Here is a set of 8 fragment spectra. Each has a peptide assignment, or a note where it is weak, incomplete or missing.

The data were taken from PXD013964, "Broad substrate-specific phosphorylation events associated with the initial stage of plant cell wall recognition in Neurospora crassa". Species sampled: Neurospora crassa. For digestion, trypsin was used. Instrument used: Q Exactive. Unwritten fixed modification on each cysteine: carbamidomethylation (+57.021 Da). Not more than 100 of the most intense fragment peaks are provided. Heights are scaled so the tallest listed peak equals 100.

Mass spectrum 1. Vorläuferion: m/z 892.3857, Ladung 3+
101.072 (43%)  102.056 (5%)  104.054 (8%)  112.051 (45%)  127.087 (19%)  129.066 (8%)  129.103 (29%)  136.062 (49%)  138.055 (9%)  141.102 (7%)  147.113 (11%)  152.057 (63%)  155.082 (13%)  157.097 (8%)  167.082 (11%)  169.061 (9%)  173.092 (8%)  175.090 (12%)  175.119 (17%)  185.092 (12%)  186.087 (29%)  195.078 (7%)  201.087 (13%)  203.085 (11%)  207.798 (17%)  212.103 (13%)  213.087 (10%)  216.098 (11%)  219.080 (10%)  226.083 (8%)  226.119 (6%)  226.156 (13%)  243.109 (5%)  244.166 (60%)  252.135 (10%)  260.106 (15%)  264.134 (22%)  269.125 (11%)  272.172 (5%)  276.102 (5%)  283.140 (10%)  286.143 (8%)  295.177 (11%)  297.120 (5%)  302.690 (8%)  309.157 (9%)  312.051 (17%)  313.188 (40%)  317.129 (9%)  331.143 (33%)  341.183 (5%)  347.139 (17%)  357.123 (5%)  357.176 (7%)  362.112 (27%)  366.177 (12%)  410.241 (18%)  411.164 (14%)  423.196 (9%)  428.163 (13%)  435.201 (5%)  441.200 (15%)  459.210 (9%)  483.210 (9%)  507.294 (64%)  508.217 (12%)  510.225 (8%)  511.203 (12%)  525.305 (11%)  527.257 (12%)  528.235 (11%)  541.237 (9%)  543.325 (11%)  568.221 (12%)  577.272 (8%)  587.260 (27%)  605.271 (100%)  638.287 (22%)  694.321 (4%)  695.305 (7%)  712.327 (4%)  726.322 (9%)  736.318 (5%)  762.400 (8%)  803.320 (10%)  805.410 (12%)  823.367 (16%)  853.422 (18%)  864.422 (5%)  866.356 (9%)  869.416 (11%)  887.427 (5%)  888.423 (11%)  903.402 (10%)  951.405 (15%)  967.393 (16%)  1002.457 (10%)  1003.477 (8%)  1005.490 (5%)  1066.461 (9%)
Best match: AM(ox)QMGGPGGPPGGGSGQGQVTNMPPS(ph)PK, probability 40%; or AMQM(ox)GGPGGPPGGGSGQGQVTNMPPS(ph)PK, probability 30%; or AMQMGGPGGPPGGGSGQGQVTNM(ox)PPS(ph)PK, probability 20%
The site of the modification is ambiguous.
Taxon: Neurospora crassa
Explained peaks (first sequence): Q immonium 101.072, M immonium 104.054, y1-H2O 129.103, y1 147.113, b2-CH4SO 155.082, y3-H3PO4^2 157.097, internal-GGP 212.103, b2 219.080, y2-H2O 226.156, internal-GQG 243.109, y2 244.166, internal-GPP 252.135, internal-GGPG 269.125, b3-CH4SO 283.140, internal-PGGP 309.157, y3-H3PO4 313.188, internal-QMG 317.129, b3 347.139, internal-PPS(ph) 362.112, internal-PPGGG 366.177, y4-H3PO4 410.241, y3 411.164, y5-H3PO4 507.294, y4 508.217, y5-H2O 587.260, y5 605.271, y6 736.318, b9 803.320, y8-H3PO4 853.422, y8 951.405

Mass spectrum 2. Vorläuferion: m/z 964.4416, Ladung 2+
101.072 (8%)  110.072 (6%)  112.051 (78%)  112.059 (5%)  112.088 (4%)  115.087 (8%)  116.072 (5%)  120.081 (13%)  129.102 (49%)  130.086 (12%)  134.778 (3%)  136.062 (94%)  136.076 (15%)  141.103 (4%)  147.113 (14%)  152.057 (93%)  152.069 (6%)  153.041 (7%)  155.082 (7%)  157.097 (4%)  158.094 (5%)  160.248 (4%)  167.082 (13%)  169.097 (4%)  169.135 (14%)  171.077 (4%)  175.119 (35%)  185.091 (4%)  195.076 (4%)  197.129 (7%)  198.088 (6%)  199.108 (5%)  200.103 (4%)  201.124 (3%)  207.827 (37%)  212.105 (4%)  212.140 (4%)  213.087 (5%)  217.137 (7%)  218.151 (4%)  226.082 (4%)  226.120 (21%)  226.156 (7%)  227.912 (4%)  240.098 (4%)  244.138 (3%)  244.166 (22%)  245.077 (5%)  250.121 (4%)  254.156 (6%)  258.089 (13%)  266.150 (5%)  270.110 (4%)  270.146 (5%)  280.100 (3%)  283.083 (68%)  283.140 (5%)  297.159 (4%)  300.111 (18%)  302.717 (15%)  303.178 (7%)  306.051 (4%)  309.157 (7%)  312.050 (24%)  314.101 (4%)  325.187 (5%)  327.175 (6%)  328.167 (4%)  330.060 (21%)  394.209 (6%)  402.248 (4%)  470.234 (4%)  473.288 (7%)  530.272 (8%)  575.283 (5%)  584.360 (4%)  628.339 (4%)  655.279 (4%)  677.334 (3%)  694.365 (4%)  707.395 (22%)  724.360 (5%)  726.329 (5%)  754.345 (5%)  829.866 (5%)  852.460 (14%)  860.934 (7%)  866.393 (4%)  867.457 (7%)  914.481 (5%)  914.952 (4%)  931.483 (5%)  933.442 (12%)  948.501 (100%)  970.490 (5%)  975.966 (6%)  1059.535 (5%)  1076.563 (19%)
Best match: MLDES(ph)PVQPGSPHAVQR, probability 99%
Calculated mass: 1926.8659 Da
Mass error: +1.4 ppm
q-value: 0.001
Taxon: Neurospora crassa
Explained peaks: Q immonium 101.072, H immonium 110.072, R-NH3 immonium 112.088, y1-NH3 158.094, y1 175.119, a2 217.137, internal-QPG 283.140, y2 303.178, internal-PVQ 325.187, y3 402.248, y4 473.288, y10-NH3^2 530.272, y12-NH3^2 628.339, b6-H3PO4 655.279, y6 707.395, b7-H3PO4 754.345, y9-NH3 931.483, y9 948.501, y10-NH3 1059.535, y10 1076.563

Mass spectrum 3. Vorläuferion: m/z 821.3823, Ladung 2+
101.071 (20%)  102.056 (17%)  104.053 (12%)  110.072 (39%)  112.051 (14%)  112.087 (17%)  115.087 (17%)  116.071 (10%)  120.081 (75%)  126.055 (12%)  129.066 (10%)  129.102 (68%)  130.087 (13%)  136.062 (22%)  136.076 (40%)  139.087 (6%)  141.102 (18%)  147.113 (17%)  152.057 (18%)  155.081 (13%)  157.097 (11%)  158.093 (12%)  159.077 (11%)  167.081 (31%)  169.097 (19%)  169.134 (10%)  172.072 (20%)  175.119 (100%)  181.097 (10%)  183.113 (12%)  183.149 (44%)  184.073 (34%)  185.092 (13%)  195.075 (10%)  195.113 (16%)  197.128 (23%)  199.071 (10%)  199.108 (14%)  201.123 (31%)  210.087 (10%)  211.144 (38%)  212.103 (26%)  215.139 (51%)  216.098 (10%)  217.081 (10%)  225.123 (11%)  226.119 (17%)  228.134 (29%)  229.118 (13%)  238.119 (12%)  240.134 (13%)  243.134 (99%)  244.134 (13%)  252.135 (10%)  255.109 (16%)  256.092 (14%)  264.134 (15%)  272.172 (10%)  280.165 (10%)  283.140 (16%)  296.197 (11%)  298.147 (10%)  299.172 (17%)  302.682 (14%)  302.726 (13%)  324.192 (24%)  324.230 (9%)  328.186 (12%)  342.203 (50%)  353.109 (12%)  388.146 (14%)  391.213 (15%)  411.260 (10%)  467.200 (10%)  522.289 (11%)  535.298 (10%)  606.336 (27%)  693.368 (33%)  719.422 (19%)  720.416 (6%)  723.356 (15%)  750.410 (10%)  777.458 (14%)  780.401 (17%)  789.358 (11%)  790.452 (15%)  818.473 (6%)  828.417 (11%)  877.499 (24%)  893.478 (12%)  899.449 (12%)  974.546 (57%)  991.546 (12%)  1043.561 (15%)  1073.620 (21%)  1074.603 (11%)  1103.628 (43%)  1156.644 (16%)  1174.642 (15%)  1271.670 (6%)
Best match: NGTDLS(ph)PSALANFVR, probability 99%
Calculated mass: 1640.7560 Da
Mass error: -3.6 ppm
Taxon: Neurospora crassa
Explained peaks: R-NH3 immonium 112.087, F immonium 120.081, y1-NH3 158.093, b2 172.072, y1 175.119, b3-H2O 255.109, b3-NH3 256.092, internal-LAN 299.172, b4 388.146, y10-H3PO4^2 522.289, y4 535.298, y5 606.336, y6 719.422, y7 790.452, y8 877.499, y9 974.546, y10-H3PO4 1043.561, y11-H3PO4 1156.644, y12-H3PO4 1271.670

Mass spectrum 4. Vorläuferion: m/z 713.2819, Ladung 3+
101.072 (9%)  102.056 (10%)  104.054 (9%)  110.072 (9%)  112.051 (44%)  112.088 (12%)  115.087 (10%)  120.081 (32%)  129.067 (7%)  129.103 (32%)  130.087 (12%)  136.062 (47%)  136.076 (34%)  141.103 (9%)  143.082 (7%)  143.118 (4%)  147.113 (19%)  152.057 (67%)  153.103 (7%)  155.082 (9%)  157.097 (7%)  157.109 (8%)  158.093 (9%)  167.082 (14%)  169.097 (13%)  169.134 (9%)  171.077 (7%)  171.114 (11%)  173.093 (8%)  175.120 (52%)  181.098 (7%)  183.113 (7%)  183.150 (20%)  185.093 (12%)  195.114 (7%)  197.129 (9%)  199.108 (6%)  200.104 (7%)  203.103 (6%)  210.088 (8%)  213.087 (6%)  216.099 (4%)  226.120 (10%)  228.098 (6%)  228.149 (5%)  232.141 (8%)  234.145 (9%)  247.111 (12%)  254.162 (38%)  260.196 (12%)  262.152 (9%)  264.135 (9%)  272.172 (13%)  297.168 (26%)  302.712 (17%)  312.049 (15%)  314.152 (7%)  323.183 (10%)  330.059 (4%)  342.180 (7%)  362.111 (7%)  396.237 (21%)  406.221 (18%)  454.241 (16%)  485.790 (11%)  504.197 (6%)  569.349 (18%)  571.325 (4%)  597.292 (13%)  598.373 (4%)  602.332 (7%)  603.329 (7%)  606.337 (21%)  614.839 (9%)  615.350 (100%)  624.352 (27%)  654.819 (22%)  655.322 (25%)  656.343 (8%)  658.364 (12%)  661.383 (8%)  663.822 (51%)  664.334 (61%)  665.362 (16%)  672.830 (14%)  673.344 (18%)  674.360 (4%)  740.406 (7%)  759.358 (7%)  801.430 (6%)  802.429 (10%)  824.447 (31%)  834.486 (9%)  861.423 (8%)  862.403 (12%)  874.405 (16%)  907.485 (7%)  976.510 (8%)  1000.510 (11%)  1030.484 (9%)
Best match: NTTAGSEGFDDT(ph)PMVDADSK, probability 40%; or NTTAGS(ph)EGFDDTPMVDADSK, probability 10%; or NTT(ph)AGSEGFDDTPMVDADSK, probability 10%
The site of the modification is ambiguous.
Explained peaks (first sequence): E immonium 102.056, M immonium 104.054, F immonium 120.081, y1-H2O 129.103, y1-NH3 130.087, y1 147.113, b2 216.099, y2 234.145, y8 862.403

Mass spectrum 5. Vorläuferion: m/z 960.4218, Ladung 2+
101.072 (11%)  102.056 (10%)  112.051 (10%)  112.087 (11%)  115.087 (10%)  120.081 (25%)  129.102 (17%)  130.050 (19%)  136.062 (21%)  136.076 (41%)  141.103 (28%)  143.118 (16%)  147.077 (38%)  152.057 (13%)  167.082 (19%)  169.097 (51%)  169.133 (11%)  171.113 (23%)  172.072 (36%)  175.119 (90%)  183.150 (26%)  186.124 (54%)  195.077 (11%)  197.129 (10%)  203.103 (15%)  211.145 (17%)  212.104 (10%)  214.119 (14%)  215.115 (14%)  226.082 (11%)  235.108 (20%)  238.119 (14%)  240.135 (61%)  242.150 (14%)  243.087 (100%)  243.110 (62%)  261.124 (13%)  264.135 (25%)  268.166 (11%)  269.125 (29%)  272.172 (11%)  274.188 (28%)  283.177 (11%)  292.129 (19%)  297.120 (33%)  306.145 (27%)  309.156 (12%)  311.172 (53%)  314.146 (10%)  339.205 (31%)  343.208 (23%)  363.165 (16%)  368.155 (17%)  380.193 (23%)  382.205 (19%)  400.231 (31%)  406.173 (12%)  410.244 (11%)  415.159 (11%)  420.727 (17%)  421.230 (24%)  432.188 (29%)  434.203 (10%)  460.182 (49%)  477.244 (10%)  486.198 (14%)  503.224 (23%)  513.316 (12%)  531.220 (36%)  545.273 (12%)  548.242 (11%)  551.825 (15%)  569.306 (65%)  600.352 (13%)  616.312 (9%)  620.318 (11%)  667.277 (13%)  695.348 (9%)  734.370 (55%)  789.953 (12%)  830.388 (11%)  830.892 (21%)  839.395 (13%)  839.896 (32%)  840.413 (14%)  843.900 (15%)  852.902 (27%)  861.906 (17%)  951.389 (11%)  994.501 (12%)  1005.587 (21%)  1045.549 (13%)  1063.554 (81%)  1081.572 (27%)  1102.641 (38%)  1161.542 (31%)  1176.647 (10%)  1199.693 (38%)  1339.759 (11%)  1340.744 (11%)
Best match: NGAYAALPLGTGS(ph)PES(ph)VR, probability 75%; or NGAYAALPLGT(ph)GSPES(ph)VR, probability 25%
The site of the modification is ambiguous.
Taxon: Neurospora crassa
Explained peaks (first sequence): E immonium 102.056, R-NH3 immonium 112.087, Y immonium 136.076, b2 172.072, y1 175.119, a3 215.115, b3-NH3 226.082, b3 243.110, internal-PLG 268.166, y2 274.188, internal-GAY 292.129, internal-AYA 306.145, y3-H3PO4 343.208, internal-GAYA 363.165, b4 406.173, b5-NH3 460.182, b6-NH3 531.220, b6 548.242, y5-H3PO4 569.306, y5 667.277, y9-H3PO4 951.389, y11-H3PO4 1161.542

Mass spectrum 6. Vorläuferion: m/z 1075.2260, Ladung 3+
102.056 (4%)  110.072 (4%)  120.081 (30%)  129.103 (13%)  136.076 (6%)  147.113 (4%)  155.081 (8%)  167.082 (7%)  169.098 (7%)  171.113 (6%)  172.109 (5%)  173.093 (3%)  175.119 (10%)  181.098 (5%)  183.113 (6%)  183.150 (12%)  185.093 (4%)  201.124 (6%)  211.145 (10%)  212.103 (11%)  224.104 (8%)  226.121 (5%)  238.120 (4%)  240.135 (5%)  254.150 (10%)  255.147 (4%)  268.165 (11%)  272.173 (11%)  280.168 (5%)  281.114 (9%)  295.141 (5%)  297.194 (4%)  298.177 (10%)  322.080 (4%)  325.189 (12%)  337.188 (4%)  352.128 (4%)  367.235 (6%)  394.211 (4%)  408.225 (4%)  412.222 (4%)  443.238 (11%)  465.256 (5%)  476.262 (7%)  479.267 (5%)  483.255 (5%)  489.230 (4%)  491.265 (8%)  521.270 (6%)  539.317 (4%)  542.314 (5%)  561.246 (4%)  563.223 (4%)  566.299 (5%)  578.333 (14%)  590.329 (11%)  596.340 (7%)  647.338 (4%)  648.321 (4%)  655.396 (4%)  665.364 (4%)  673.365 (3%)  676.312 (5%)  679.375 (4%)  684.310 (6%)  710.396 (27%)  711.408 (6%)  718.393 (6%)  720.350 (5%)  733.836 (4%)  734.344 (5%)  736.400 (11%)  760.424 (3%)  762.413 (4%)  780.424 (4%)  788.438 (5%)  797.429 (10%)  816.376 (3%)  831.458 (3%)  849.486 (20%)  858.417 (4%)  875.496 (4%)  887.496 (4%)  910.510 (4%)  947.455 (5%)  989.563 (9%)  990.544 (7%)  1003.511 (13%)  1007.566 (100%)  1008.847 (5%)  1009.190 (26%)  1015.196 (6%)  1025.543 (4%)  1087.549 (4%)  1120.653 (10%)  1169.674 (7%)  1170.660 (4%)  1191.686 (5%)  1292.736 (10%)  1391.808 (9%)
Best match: VAT(ph)PNISALPLS(ph)PGSPGIVTAIPLSPAVGNPR, probability 50%; or VAT(ph)PNISALPLSPGS(ph)PGIVTAIPLSPAVGNPR, probability 45%
The site of the modification is ambiguous.
Taxon: Neurospora crassa
Explained peaks (first sequence): internal-PG 155.081, internal-SP-H2O 167.082, internal-PA 169.098, b2 171.113, internal-TA 173.093, y1 175.119, internal-IS-H2O 183.113, internal-LP-CO 183.150, internal-SP 185.093, internal-IS 201.124, internal-LP 211.145, internal-PN 212.103, b3-H3PO4 254.150, y2-NH3 255.147, internal-PGI 268.165, y2 272.173, internal-PLS-H2O 280.168, internal-PLS 298.177, internal-S(ph)PG 322.080, internal-PNI 325.189, b3 352.128, internal-PGIV 367.235, internal-PNIS 412.222, y4 443.238, internal-PNISA 483.255, internal-PGIVTA 539.317, b5 563.223, b6-H3PO4 578.333, y12^2 596.340, b7-H3PO4 665.364, b6 676.312, y7 710.396, b8-H3PO4 736.400, y8 797.429, b8-H2O 816.376, b9-H3PO4 849.486, y9 910.510, b9 947.455, y10-H2O 989.563, y10-NH3 990.544, y10 1007.566, y11 1120.653, y12 1191.686, y13 1292.736, y14 1391.808

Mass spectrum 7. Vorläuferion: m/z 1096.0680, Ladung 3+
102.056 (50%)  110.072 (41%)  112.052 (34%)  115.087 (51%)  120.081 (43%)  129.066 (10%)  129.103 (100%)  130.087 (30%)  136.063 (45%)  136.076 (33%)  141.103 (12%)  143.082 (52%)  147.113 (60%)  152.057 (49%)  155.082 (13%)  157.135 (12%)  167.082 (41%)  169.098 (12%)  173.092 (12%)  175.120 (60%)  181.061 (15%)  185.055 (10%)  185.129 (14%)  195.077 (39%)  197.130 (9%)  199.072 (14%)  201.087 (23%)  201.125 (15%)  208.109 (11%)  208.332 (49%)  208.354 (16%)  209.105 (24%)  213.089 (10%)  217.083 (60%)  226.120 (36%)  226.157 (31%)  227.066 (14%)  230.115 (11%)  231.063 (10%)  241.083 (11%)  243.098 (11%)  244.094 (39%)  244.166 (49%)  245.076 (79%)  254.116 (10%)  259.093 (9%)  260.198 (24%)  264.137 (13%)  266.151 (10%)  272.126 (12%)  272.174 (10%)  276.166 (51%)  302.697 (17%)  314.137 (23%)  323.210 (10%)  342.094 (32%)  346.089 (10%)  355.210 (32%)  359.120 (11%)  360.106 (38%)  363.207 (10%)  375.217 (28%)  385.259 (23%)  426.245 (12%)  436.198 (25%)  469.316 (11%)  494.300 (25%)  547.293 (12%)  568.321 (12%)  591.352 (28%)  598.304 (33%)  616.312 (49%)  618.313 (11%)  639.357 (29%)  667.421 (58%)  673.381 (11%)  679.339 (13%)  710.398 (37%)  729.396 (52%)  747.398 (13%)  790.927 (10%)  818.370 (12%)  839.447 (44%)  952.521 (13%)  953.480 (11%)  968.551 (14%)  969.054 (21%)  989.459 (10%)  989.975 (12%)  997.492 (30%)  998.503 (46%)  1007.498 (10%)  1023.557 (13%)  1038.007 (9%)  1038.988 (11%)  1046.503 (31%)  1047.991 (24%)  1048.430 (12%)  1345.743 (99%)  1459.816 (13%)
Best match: DEDQDEDDVDMGDES(ph)EDDEALEAAAAAHAK, probability 90%
Calculated mass: 3285.1936 Da
Mass error: -3.5 ppm
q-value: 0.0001
Taxon: Neurospora crassa
Explained peaks: E immonium 102.056, H immonium 110.072, y1-H2O 129.103, y1-NH3 130.087, y1 147.113, y2-NH3 201.125, a2 217.083, b2-H2O 227.066, b2 245.076, internal-EAA-H2O 254.116, internal-EAA 272.126, b3-H2O 342.094, y3 355.210, internal-DQD 359.120, b3 360.106, y4 426.245, y6 568.321, y7 639.357, y8 710.398, y9 839.447, y10 952.521, y11 1023.557

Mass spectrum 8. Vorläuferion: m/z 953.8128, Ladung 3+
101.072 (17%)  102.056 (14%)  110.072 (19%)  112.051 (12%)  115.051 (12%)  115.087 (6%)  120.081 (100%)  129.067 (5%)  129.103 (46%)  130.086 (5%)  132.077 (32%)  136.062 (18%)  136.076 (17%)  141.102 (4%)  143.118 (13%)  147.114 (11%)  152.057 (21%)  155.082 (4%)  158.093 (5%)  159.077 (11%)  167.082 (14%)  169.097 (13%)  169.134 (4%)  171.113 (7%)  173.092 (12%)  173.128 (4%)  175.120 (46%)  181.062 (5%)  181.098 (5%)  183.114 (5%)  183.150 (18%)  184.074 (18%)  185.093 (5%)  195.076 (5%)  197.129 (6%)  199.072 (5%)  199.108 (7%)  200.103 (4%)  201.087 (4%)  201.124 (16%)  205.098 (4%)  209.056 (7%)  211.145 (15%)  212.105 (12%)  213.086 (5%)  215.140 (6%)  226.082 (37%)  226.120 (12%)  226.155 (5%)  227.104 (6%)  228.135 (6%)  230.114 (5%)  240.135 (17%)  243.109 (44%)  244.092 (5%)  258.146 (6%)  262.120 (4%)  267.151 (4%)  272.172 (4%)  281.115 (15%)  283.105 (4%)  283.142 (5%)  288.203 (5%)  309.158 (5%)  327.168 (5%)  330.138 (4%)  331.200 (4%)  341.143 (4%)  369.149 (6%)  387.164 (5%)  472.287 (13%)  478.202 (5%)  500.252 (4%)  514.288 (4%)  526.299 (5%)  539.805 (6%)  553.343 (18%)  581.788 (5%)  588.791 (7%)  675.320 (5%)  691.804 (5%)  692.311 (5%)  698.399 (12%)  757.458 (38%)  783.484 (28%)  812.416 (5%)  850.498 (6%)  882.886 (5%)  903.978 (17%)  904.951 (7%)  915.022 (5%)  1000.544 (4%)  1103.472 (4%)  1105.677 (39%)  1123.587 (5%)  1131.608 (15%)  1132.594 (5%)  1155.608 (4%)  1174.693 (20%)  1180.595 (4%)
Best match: NQSGISSSATEGPVGSKS(ph)PPKPLTPSIR, probability 85%
Calculated mass: 2858.4175 Da
Mass error: -0.3 ppm
Taxon: Neurospora crassa
Explained peaks: Q immonium 101.072, E immonium 102.056, y1-NH3 158.093, y1 175.120, b2-NH3 226.082, y4-NH3^2 228.135, internal-SGI-H2O 240.135, b2 243.109, internal-SGI 258.146, y2 288.203, b3 330.138, b4-H2O 369.149, b4 387.164, y4 472.287, b5 500.252, y10^2 553.343, y7 783.484, y17-H3PO4^2 850.498, y18-H3PO4^2 915.022, y10 1105.677, y23-H3PO4^2 1131.608, y11-H3PO4 1174.693, y23^2 1180.595